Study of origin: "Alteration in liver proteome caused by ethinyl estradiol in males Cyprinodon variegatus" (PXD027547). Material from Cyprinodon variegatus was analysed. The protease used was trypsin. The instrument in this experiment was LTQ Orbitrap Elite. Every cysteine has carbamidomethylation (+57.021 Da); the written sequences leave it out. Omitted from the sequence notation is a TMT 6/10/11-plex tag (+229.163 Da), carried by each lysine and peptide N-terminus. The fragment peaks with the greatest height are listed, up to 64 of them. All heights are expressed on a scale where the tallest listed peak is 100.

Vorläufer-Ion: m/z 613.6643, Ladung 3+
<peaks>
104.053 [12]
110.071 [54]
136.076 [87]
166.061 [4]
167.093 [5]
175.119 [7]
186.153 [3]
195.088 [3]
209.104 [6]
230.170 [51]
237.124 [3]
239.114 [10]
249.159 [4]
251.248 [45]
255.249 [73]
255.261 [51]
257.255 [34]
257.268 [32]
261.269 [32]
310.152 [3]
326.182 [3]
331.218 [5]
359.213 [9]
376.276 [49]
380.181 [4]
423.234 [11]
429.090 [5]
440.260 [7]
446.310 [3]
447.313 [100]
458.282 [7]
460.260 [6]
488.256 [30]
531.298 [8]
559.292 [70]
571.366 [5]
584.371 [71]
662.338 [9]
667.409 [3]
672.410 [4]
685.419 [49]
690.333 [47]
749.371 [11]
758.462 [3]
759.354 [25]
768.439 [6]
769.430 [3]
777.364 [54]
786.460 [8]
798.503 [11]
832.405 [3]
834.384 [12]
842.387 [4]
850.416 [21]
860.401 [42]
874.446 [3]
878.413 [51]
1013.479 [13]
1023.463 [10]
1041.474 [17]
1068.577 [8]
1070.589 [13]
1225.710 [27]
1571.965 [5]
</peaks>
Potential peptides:
  EEAMSTYITHAK 99%
Modified residues: only the fixed ones
Chemical formula: C75[13C]8H133N17[15N]2O25S
Monoisotopic mass: 1837.9650 Da
Intensity explained: 69%
Bond coverage: 11 of 11
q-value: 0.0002
Matched peaks:
ion	m/z
imm. M	104.053
imm. H	110.071
imm. Y	136.076
internal-HA	209.104
intact tag	230.170
internal-TH	239.114
internal-THA	310.152
a1	331.218
b1	359.213
y1	376.276
internal-ITHA	423.234
y2	447.313
a2	460.260
b2	488.256
a3	531.298
b3	559.292
y3	584.371
a4	662.338
y4-H2O	667.409
y4	685.419
b4	690.333
a5	749.371
b5-H2O	759.354
b5	777.364
y5	798.503
a6	850.416
b6-H2O	860.401
b6	878.413
a7	1013.479
b7-H2O	1023.463
b7	1041.474